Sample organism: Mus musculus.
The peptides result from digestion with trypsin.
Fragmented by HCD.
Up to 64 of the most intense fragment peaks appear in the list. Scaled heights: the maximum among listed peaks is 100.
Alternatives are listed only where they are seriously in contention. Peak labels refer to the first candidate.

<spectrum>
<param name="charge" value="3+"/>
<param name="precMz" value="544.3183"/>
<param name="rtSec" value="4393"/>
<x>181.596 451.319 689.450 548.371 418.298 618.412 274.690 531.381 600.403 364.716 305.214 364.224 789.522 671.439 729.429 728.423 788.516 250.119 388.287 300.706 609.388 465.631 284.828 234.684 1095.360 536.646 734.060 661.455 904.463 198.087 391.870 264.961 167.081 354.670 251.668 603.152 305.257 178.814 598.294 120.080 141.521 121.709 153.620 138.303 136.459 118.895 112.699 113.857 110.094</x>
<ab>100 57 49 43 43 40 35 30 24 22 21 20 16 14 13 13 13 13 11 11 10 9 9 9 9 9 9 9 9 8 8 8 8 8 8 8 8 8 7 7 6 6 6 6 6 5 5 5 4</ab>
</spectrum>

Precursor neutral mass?
1629.933 Da. Working: subtract the proton mass 1.00728 from the m/z, then multiply by 3.

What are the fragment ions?
y1 = 451.319; y2 = 548.371; y2 2+ = 274.690; b1 = 418.298; b2 = 531.381; b3 = 618.412; b4 = 689.450; b5 = 788.516; b3-H2O = 600.403; b4-H2O = 671.439; a4 = 661.455; whole tag = 305.214

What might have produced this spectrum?
[TMTpro]-LISAVQS[Phospho]PK[TMTpro]
P(correct): 99%

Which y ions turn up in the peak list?
y1 and y2.